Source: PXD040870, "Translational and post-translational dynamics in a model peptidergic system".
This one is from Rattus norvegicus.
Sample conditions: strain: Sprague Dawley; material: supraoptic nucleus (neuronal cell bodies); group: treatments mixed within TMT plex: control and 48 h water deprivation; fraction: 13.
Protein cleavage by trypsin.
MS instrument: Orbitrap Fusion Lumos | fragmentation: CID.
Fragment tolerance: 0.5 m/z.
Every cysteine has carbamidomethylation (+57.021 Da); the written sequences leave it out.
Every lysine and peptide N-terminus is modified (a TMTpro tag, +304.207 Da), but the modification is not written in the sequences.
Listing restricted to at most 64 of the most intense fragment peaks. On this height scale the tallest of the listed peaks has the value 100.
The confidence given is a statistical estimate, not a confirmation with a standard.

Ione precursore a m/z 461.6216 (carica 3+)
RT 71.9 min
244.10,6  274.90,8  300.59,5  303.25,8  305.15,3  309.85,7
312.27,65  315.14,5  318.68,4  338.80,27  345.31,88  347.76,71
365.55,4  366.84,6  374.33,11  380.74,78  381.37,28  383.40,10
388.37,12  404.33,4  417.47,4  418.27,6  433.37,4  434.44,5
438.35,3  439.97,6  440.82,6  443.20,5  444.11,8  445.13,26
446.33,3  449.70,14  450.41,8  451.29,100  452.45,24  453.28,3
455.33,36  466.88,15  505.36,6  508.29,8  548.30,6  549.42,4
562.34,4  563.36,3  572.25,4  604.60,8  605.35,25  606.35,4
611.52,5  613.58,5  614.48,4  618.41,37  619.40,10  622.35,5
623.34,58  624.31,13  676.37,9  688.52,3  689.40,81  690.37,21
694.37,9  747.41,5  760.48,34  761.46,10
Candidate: LLTGADGK
Confidence in the match: 0.98
Next best: none in contention
Mass error: +0.3 ppm
Cleavages seen: 5 of 7
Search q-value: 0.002
What each peak is: 312.27 = y3^2, 338.80 = y4-18^2, 345.31 = b4^2, 347.76 = y4^2, 380.74 = b5^2, 418.27 = b1, 451.29 = y1, 452.45 = y1+i, 466.88 = b7^2, 508.29 = y2, 605.35 = y3-18, 623.34 = y3, 624.31 = y3+i, 689.40 = b4, 690.37 = b4+i, 694.37 = y4, 760.48 = b5, 761.46 = b5+i